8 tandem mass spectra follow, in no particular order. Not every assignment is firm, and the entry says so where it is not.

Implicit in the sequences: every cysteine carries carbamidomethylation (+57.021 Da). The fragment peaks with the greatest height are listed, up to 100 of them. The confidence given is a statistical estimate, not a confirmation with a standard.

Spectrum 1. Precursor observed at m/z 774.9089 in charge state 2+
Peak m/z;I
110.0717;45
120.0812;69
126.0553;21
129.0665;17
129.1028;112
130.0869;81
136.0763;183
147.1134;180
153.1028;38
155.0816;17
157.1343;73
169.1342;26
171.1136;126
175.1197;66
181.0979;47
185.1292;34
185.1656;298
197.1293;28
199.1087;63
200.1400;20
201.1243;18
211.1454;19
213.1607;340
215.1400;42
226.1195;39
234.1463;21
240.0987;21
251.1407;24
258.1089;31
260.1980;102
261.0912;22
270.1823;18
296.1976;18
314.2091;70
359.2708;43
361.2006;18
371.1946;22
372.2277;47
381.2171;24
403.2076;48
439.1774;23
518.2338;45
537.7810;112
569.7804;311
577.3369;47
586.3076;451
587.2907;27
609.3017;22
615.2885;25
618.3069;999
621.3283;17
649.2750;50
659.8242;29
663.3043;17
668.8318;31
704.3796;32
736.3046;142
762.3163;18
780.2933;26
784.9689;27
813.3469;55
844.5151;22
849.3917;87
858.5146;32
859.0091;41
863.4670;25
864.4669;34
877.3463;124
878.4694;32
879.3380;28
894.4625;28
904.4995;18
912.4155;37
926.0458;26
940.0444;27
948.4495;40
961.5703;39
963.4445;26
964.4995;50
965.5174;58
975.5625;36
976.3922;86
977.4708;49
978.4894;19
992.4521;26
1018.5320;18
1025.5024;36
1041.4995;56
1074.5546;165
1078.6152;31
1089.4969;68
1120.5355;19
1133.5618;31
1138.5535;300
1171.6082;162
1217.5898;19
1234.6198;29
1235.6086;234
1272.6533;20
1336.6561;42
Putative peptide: VLTPPM[+31.9898]GTVM[+15.9949]DVLK, 0.90
Fragment annotation: {"y1-H2O": 129.1028, "y1-NH3": 130.0869, "y1": 147.1134, "int. TP-CO": 171.1136, "int. TP-H2O": 181.0979, "a2": 185.1656, "int. LT-H2O": 197.1293, "int. TP": 199.1087, "int. TV": 201.1243, "b2": 213.1607, "int. LT": 215.1400, "y2": 260.1980, "int. PM[+31.9898]": 261.0912, "b3-H2O": 296.1976, "b3": 314.2091, "y3": 359.2708, "int. PM[+31.9898]GTV": 518.2338, "y10-CH4SO(2+)": 537.7810, "y10(2+)": 569.7804, "y11-CH4SO(2+)": 586.3076, "y11-H2O(2+)": 609.3017, "y11(2+)": 618.3069, "y5": 621.3283, "y12-H2O(2+)": 659.8242, "y12(2+)": 668.8318, "y8": 878.4694, "y9": 1041.4995, "y10-CH4SO": 1074.5546, "y10-H2O": 1120.5355, "y10": 1138.5535, "y11-CH4SO": 1171.6082, "y11-H2O": 1217.5898, "y11": 1235.6086, "y12-CH4SO": 1272.6533, "y12": 1336.6561}

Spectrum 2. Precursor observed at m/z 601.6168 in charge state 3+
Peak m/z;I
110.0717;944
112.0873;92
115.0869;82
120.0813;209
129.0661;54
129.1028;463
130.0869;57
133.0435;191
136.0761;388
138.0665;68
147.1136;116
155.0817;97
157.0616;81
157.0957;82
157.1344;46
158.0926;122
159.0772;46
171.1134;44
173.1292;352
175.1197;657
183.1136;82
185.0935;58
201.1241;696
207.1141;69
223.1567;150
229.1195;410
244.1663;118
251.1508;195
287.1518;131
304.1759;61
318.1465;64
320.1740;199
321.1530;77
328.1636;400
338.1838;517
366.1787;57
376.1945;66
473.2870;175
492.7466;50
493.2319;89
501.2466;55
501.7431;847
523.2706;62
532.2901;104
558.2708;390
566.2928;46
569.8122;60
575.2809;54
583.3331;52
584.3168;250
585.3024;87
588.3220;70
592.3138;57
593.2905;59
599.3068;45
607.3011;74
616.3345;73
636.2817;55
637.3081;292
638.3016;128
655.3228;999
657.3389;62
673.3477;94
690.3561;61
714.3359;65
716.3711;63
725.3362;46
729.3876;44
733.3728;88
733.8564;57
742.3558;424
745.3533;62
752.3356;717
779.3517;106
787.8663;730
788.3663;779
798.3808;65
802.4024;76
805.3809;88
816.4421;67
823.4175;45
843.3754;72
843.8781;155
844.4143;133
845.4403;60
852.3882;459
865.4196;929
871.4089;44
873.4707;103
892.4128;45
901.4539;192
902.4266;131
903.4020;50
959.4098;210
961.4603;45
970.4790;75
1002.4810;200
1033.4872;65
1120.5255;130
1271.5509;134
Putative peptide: VEFRPSQGCSPGYYR, 0.99
Fragment annotation: {"imm R-NH3": 112.0873, "imm F": 120.0813, "imm C(cam)": 133.0435, "imm Y": 136.0761, "int. PG": 155.0817, "y1-NH3": 158.0926, "y1": 175.1197, "int. PS": 185.0935, "a2": 201.1241, "b2": 229.1195, "int. FR": 304.1759, "int. PGY": 318.1465, "y2-H2O": 320.1740, "y2-NH3": 321.1530, "y5(2+)": 328.1636, "y2": 338.1838, "y3": 501.2466, "b4": 532.2901, "y4": 558.2708, "y11(2+)": 636.2817, "y5-NH3": 638.3016, "y5": 655.3228, "y12(2+)": 714.3359, "b6": 716.3711, "y6-NH3": 725.3362, "y6": 742.3558, "y13-NH3(2+)": 779.3517, "y13(2+)": 787.8663, "y13(2+)+i": 788.3663, "y14-H2O(2+)": 843.3754, "y14-NH3(2+)": 843.8781, "y14(2+)": 852.3882, "b8": 901.4539, "y8": 959.4098, "y11": 1271.5509}

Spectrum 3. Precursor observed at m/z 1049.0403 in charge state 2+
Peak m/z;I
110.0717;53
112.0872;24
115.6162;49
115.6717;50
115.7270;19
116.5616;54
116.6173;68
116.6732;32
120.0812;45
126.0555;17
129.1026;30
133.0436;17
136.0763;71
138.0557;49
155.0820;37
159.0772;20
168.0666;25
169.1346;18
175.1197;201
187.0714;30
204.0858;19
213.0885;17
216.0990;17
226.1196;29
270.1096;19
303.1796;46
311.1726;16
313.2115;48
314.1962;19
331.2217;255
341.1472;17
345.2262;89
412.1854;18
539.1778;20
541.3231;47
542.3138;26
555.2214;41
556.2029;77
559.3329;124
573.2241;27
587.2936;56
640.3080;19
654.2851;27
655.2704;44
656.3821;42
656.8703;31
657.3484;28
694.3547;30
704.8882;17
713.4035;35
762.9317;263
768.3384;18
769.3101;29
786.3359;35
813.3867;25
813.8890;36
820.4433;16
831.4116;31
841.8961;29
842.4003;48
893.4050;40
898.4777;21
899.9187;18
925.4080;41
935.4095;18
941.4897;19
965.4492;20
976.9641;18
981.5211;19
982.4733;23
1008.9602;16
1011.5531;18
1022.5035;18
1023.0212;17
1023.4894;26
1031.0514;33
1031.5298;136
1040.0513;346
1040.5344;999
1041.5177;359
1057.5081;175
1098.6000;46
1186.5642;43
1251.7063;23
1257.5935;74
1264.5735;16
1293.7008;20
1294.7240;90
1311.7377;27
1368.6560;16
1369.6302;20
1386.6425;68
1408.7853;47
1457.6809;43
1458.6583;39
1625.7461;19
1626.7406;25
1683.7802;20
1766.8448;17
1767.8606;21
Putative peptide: QSQNDVNPVSLQLDLDRR, 0.99
Fragment annotation: {"imm R-NH3": 112.0872, "y1": 175.1197, "b2": 216.0990, "int. VNP": 311.1726, "y2-H2O": 313.2115, "y2-NH3": 314.1962, "y2": 331.2217, "y4-H2O": 541.3231, "y4-NH3": 542.3138, "b5-H2O": 555.2214, "b5-NH3": 556.2029, "y4": 559.3329, "b5": 573.2241, "b6-H2O": 654.2851, "b6-NH3": 655.2704, "y11(2+)": 656.3821, "y12-NH3(2+)": 704.8882, "y12(2+)": 713.4035, "y13(2+)": 762.9317, "b7-H2O": 768.3384, "b7-NH3": 769.3101, "b7": 786.3359, "y14(2+)": 820.4433, "y7-NH3": 898.4777, "y16(2+)": 941.4897, "b9-NH3": 965.4492, "b9": 982.4733, "y8-NH3": 1011.5531, "parent-H2O(2+)": 1040.0513, "parent-NH3(2+)": 1040.5344, "y9-NH3": 1098.6000, "y11-NH3": 1294.7240, "y11": 1311.7377, "b16": 1766.8448, "b16+i": 1767.8606}

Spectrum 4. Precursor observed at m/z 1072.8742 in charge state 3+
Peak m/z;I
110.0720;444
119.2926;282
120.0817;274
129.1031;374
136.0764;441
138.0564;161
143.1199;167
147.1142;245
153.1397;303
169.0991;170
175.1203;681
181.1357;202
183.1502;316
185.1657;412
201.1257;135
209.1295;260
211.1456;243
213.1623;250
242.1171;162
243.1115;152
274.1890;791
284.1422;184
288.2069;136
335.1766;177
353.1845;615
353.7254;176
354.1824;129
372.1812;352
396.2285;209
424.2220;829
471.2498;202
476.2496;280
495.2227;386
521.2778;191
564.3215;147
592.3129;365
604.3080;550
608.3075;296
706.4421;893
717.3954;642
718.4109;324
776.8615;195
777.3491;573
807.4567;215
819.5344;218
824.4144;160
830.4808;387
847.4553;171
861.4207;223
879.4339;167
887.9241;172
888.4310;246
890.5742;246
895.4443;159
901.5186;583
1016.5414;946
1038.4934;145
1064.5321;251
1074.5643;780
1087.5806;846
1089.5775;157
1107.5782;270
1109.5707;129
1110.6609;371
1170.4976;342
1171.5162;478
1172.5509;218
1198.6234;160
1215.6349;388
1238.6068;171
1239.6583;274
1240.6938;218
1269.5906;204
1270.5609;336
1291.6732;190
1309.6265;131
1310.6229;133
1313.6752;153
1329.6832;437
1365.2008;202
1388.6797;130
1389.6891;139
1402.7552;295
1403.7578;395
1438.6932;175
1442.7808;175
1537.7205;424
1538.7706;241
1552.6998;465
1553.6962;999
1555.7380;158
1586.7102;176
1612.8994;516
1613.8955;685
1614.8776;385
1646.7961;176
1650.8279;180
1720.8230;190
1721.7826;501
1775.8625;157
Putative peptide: IVTK[+27.9949]LQM[+15.9949]EAGLCEEQLNQADALLQSDVR, 0.65 or IVT[+27.9949]KLQM[+15.9949]EAGLCEEQLNQADALLQSDVR, 0.20
Localization is not certain.
Fragment annotation for the leading candidate: {"y1": 175.1203, "a2": 185.1657, "b2": 213.1623, "y2": 274.1890, "y4": 476.2496, "b9-NH3(2+)": 521.2778, "y5": 604.3080, "y6": 717.3954, "y7": 830.4808, "b15(2+)": 887.9241, "b15(2+)+i": 888.4310, "y8": 901.5186, "y9": 1016.5414, "y10": 1087.5806, "y11-NH3": 1198.6234, "y11": 1215.6349, "y12": 1329.6832, "b12": 1388.6797, "b12+i": 1389.6891, "y13": 1442.7808, "b14": 1646.7961}

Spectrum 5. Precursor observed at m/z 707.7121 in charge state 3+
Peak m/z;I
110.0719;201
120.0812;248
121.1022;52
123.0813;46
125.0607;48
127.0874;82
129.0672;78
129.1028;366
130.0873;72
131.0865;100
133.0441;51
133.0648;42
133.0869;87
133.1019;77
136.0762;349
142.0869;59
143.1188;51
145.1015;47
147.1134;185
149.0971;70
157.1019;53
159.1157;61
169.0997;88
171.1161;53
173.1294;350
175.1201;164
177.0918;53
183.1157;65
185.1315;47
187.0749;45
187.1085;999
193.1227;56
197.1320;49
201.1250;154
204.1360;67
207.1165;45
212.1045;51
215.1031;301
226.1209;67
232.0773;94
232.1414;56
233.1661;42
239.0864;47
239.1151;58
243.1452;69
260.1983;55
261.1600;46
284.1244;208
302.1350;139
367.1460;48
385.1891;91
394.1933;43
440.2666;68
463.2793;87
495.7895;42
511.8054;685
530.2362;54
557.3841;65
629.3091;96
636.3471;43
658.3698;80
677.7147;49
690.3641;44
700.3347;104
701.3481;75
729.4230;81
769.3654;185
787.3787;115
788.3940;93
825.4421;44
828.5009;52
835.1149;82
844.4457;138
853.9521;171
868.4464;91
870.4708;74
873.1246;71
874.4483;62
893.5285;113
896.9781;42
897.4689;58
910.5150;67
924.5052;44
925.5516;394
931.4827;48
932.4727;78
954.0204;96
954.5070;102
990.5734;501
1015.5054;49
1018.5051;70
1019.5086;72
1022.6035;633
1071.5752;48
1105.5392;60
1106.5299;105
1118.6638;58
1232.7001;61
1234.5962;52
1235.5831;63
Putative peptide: DVSLGGCSLNKPP[+15.9949]FLM[+15.9949]LLK, 0.60 or DVSLGGCSLNKP[+15.9949]PFLM[+15.9949]LLK, 0.10
Localization is not certain.
Fragment annotation for the leading candidate: {"imm F": 120.0812, "y1-H2O": 129.1028, "y1-NH3": 130.0873, "imm C(cam)": 133.0441, "y1": 147.1134, "a2": 187.1085, "b2": 215.1031, "y2": 260.1983, "b3-H2O": 284.1244, "b3": 302.1350, "y8(2+)": 495.7895, "y17(3+)": 636.3471, "y14(2+)": 825.4421, "y15(2+)": 853.9521, "y7": 893.5285, "y17(2+)": 954.0204, "y8": 990.5734, "y9": 1118.6638, "y10": 1232.7001}

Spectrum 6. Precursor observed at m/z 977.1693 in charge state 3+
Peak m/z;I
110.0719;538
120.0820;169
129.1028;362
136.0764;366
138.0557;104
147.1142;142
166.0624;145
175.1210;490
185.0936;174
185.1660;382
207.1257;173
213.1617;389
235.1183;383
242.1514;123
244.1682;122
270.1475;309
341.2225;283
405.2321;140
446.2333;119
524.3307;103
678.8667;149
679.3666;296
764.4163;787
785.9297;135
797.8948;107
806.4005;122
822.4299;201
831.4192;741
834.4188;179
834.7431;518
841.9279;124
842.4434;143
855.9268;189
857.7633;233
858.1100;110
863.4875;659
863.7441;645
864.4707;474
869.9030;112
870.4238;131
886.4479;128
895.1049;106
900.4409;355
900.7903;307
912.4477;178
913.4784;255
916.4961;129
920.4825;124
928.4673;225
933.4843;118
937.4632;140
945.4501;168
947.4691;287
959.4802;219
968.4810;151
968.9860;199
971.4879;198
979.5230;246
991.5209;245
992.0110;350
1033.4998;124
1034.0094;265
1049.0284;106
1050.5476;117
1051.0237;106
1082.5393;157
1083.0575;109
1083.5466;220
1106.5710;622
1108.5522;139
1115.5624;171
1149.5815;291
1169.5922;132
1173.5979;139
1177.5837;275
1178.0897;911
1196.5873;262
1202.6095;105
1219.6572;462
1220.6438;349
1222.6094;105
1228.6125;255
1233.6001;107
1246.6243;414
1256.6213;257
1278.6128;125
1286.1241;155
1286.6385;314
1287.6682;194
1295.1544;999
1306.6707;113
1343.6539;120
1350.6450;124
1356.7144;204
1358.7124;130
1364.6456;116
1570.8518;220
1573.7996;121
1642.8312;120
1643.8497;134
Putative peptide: VIQPHGGGSNPLEGTQ[+0.9840]HLQDVPYVMVR, 0.80 or VIQPHGGGSN[+0.9840]PLEGTQHLQDVPYVMVR, 0.05
Localization is not certain.
Fragment annotation for the leading candidate: {"imm H": 110.0719, "imm Y": 136.0764, "y1": 175.1210, "a2": 185.1660, "b2": 213.1617, "int. IQ": 242.1514, "b3": 341.2225, "y3": 405.2321, "y11(2+)": 678.8667, "y6": 764.4163, "y14(2+)": 822.4299, "b17(2+)": 855.9268, "y7": 863.4875, "b18(2+)": 912.4477, "b10": 947.4691, "parent-NH3(3+)": 971.4879, "y17(2+)": 992.0110, "b20(2+)": 1034.0094, "y18(2+)": 1049.0284, "b21(2+)": 1083.5466, "y9": 1106.5710, "y21(2+)": 1149.5815, "y22-NH3(2+)": 1169.5922, "y22(2+)": 1178.0897, "y10-NH3": 1202.6095, "y10": 1219.6572, "y23(2+)": 1246.6243, "y24-H2O(2+)": 1286.1241, "b13": 1286.6385, "y24(2+)": 1295.1544, "b14": 1343.6539, "y25-NH3(2+)": 1350.6450, "y11": 1356.7144, "b16": 1573.7996, "y14": 1643.8497}

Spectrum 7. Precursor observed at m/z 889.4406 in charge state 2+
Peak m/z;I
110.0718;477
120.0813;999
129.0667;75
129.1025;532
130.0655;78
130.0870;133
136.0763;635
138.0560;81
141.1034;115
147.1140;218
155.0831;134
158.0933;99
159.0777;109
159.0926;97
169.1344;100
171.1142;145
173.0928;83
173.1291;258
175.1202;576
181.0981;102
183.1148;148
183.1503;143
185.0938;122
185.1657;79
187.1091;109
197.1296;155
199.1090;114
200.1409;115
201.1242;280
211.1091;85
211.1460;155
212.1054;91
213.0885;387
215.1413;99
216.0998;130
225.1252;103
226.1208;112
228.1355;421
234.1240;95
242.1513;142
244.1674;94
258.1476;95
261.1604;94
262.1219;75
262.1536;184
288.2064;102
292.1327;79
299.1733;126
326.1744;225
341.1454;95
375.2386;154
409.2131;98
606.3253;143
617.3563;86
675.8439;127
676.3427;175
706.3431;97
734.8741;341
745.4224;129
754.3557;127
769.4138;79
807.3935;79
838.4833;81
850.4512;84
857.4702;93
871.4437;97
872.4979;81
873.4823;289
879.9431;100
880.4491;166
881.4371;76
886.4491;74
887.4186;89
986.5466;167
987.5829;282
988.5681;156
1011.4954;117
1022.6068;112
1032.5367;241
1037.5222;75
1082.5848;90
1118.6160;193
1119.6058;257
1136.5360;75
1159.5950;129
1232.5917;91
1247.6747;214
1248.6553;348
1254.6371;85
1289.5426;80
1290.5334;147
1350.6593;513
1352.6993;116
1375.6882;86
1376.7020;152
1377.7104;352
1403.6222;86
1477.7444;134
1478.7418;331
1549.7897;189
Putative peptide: VN[+0.9840]ATEEM[+15.9949]LQQELLSR, 0.45
Fragment annotation: {"y1-NH3": 158.0933, "y1": 175.1202, "a2": 187.1091, "a3": 258.1476, "y2": 262.1536, "y3": 375.2386, "y5": 617.3563, "y6": 745.4224, "y7": 873.4823, "y8": 986.5466, "b11": 1290.5334, "b12": 1403.6222}

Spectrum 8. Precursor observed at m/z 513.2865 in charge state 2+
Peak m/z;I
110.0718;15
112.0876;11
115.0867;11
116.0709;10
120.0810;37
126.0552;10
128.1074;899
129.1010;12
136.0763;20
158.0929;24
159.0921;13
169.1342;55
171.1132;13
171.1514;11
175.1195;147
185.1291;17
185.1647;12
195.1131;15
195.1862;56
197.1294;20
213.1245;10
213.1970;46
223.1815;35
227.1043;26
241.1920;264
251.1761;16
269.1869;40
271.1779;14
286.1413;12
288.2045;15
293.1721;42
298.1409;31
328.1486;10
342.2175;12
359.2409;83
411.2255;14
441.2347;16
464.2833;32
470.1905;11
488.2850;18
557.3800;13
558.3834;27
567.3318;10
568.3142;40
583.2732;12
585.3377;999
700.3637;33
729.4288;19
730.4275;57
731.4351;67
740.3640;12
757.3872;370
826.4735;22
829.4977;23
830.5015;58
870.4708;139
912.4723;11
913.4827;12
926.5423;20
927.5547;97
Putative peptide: [+42.0106]-ILGDPEALR, 0.90
Fragment annotation: {"imm R-NH3": 112.0876, "a1": 128.1074, "y1-NH3": 158.0929, "int. LG": 171.1132, "y1": 175.1195, "int. AL": 185.1291, "int. PE": 227.1043, "a2": 241.1920, "b2-H2O": 251.1761, "b2": 269.1869, "y2-NH3": 271.1779, "int. LGD": 286.1413, "y2": 288.2045, "y5(2+)": 293.1721, "int. PEA": 298.1409, "y3-NH3": 342.2175, "y3": 359.2409, "int. PEAL": 411.2255, "b4": 441.2347, "y4": 488.2850, "y5-H2O": 567.3318, "y5-NH3": 568.3142, "y5": 585.3377, "y6": 700.3637, "y7-NH3": 740.3640, "y7": 757.3872, "y8": 870.4708}

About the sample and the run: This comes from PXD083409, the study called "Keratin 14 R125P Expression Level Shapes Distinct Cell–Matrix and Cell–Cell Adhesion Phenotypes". The sample originates from Homo sapiens. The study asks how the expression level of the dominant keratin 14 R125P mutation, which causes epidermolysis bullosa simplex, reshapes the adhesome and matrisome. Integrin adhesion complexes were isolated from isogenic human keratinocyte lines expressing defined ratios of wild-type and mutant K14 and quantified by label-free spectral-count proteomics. Cells grown 72 h, crosslinked with DTBP, lysed in RIPA, cell bodies washed off, adhesion complexes scraped, acetone-precipitated, in-gel trypsin digested; nanoLC-MS/MS (UltiMate 3000, Q Exactive HF, 60 min gradient), Mascot/Scaffold spectral counting. Enzymatic digestion was performed using trypsin. Recorded on Q Exactive HF.